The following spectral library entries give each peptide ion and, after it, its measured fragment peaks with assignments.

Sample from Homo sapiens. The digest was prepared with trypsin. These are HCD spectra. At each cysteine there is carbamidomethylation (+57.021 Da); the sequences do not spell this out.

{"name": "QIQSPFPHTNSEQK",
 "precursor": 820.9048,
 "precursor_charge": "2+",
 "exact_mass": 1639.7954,
 "mz_array": [147.113,196.144,197.129,214.155,224.139,242.150,257.161,258.145,274.187,352.199,353.182,370.208,422.203,439.233,440.215,592.791,605.290,642.777,683.347,691.331,691.820,700.342,706.340,762.817,771.824,772.320,783.908,803.390,811.905,812.397,843.399,940.448,1007.546,1008.549,1081.561,1167.546,1184.572,1271.603,1382.634,1399.663],
 "intensity_array": [12,14,20,38,12,25,10,10,24,13,24,13,15,13,12,10,12,11,12,14,16,10,22,21,12,15,13,20,49,100,9,82,10,11,12,9,67,41,26,15],
 "annotation": ["y1","","","a2","b2-H2O","b2","y2-H2O","y2-NH3","","b3-H2O","b3-NH3","b3","y7++","b4-H2O","b4-NH3","y10++","y5","","b6-H2O","y12-H2O++","y12-NH3++","y12++","y6","","","","","","precursor-H2O++","precursor-NH3++","y7","y8","","","","y10-NH3","y10","y11","y12-NH3","y12"]}
Certainty: very strong